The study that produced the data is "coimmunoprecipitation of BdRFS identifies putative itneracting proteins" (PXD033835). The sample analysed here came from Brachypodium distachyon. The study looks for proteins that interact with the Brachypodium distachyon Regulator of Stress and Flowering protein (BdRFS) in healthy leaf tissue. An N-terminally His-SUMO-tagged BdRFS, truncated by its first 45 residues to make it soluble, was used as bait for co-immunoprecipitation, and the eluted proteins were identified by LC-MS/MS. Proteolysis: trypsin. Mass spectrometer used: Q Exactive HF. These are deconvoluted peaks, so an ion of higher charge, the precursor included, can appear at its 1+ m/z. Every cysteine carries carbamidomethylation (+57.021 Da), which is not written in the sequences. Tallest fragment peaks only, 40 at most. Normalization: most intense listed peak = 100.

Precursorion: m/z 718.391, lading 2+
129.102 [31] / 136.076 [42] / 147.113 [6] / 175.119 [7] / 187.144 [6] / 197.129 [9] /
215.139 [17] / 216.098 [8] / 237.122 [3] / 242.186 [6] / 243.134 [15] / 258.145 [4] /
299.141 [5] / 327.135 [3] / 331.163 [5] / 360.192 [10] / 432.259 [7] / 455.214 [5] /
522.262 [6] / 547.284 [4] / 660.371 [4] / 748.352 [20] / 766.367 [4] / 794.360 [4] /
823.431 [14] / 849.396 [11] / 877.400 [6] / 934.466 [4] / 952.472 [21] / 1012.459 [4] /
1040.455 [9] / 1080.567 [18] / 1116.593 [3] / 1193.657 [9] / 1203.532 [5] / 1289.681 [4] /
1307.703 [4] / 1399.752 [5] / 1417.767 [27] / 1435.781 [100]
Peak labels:
147.113,y1 +K
432.259,y3 +RE
547.284,y4 +D
660.371,y5 +I
823.431,y6 +Y
952.472,y7 +E
1080.567,y8 +K
1193.657,y9 +L
243.134,b2 +EL
1289.681,b10
129.102,y1-H2O
258.145,y2-H2O
934.466,y7-H2O
215.139,a2
1435.781,p
136.076,immonium Y
Top hit: ELLKEYIDREK (prob. 99%)
Modifications: none; Formula: C64H106N16O21; Calculated mass: 1434.7718 Da; Matched intensity: 63%; Bond coverage: 8 of 10